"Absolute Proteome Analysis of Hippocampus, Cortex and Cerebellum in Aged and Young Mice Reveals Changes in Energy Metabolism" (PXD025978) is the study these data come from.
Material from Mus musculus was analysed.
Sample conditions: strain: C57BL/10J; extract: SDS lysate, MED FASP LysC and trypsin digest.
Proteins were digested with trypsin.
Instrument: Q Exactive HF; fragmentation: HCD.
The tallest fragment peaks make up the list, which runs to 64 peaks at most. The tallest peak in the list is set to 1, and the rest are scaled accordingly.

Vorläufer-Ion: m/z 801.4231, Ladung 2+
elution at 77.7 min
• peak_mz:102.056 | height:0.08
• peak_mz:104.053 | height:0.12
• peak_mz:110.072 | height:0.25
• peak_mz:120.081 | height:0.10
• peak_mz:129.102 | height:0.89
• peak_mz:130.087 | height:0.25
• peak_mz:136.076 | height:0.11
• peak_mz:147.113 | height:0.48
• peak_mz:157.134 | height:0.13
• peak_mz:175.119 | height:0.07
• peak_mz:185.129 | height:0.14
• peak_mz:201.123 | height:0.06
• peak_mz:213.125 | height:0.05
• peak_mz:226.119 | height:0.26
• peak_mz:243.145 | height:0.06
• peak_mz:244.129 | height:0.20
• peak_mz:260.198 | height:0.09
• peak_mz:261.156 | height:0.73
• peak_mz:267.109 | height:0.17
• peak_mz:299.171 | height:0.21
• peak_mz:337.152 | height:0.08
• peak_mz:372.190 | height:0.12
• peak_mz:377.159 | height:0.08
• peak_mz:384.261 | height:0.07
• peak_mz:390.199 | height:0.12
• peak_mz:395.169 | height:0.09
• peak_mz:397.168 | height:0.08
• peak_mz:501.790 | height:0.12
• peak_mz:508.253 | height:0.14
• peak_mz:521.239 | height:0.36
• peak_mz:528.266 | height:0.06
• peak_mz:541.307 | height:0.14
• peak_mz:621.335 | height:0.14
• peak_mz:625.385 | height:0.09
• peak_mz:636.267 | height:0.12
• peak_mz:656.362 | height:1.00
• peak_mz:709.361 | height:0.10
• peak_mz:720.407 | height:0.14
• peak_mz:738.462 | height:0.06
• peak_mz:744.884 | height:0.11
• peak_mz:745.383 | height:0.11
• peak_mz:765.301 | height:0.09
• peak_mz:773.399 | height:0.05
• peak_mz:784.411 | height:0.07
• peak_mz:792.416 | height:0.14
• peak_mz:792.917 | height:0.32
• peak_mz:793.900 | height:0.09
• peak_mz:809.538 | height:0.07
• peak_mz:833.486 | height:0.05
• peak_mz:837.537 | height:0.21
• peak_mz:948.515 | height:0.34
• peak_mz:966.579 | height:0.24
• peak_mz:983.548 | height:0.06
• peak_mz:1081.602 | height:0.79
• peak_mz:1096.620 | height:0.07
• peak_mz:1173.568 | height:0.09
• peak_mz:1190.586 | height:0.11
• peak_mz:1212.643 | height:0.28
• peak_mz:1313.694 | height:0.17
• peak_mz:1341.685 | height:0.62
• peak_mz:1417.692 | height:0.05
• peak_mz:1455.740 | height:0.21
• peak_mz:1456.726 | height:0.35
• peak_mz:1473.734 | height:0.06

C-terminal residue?
Lysine (K).

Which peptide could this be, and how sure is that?
IANIGRLVEDMENK (near certain)

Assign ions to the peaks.
129.102 -> y(1)-H2O+ | 1081.602 -> b(10)+ | 261.156 -> y(2)+ | 1341.685 -> b(12)+ | 147.113 -> y(1)+ | 521.239 -> y(4)+ | 792.917 -> precursor-NH3++ | 1212.643 -> b(11)+ | 130.087 -> y(1)-NH3+ | 966.579 -> b(9)+ | 837.537 -> b(8)+ | 1455.740 -> b(13)+ | 299.171 -> b(3)+ | 244.129 -> y(2)-NH3+ | 1313.694 -> a(12)+ | 792.416 -> precursor-H2O++ | 185.129 -> b(2)+ | 541.307 -> b(10)++ | 157.134 -> a(2)+ | 390.199 -> y(3)+ | 372.190 -> y(3)-H2O+ | 104.053 -> imm. M | 636.267 -> y(5)+ | 745.383 -> y(13)++ iso1 | 1190.586 -> y(10)+ | 744.884 -> y(13)++ | 709.361 -> y(12)++ | 1173.568 -> y(10)-NH3+ | 625.385 -> b(6)+ | 765.301 -> y(6)+ | 102.056 -> imm. E | 809.538 -> a(8)+ | 243.145 -> y(2)-H2O+ | 738.462 -> b(7)+

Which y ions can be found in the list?
y1, y2, y3, y4, y5, y6, y10, y12 and y13.